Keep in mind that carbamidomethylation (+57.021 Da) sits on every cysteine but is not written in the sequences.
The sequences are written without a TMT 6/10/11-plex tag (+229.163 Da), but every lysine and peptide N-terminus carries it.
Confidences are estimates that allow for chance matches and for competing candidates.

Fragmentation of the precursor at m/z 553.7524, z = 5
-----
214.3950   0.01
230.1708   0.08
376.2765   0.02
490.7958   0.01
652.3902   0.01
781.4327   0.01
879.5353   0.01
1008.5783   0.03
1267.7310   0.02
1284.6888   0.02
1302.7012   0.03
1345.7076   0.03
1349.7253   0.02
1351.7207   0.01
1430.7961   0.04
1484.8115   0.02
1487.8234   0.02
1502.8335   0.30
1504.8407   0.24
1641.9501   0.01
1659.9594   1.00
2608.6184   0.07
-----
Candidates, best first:
1. KAAEVLNKHSLSGRPLK (confidence 0.60)
Peak identities:
230.17  tag ion
376.28  y1

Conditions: Sampled organism(s): Homo sapiens. Tryptic digestion, TMT 10-plex labelling of eight samples, pooling, basic reversed-phase HPLC into 12 fractions; each fraction analysed directly for proteome and after phosphopeptide enrichment; HCD on Q Exactive HF-X; MaxQuant/Andromeda peak lists. Proteolytic enzyme: trypsin. Recorded on Q Exactive HF-X. Fragments with a clear isotope pattern were recalculated as singly charged ions.